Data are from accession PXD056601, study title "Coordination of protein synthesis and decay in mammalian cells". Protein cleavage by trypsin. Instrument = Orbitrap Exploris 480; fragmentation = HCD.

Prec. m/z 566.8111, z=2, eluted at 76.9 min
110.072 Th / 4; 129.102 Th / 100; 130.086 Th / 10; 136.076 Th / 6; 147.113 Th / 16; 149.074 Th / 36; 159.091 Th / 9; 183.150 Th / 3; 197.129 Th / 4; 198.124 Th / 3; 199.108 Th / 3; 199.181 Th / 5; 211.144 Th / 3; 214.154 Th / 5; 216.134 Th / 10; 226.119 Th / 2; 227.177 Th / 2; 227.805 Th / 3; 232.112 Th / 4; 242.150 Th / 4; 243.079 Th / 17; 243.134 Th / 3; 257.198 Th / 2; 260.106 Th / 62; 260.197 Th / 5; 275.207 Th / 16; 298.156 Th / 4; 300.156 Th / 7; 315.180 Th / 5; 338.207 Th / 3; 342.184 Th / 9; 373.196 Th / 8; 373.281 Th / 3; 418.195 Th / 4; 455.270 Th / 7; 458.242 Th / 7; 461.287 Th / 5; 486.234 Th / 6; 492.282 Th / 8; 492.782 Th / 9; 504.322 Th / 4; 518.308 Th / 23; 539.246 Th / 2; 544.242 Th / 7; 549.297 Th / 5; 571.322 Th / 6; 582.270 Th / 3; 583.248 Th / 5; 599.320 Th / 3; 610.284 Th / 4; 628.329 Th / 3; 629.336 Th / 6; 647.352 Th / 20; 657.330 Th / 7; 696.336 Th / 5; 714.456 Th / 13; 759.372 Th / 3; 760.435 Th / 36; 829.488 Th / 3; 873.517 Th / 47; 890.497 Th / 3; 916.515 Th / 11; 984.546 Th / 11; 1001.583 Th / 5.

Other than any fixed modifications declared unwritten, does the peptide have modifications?
No reportable modification.

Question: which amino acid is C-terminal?
K, that is, lysine.

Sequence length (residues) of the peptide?
The peptide is 9 residues long.

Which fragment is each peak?
  147.113 y1 +K
  275.207 y2 +K
  461.287 y3 +W
  518.308 y4 +G
  647.352 y5 +E
  760.435 y6 +L
  873.517 y7 +I
  1001.583 y8 +Q
  260.106 b2 +MQ
  129.102 y1-H2O
  130.086 y1-NH3
  257.198 y2-H2O
  629.336 y5-H2O
  984.546 y8-NH3
  492.282 y8-H2O(2+)
  492.782 y8-NH3(2+)
  243.079 b2-NH3
  232.112 a2
  199.181 int(IL-CO)
  214.154 int(QI-CO)
  227.177 int(IL)
  242.150 int(QI)
  243.134 int(LE)
  300.156 int(LEG)
  315.180 int(WK)
  486.234 int(LEGW)
  159.091 Imm-W

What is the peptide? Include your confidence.
MQILEGWKK
Estimated confidence: confident, 99%
Also possible: n/a
Apparently also in the isolation window: SKSDPIMLLK, 2+, precursor 566.33. Ions: b2 216.134, y2 260.197, y3 373.281, b4 418.195, y4 504.322, b6 628.329, y6 714.456, b7 759.372, y7 829.488, y8 916.515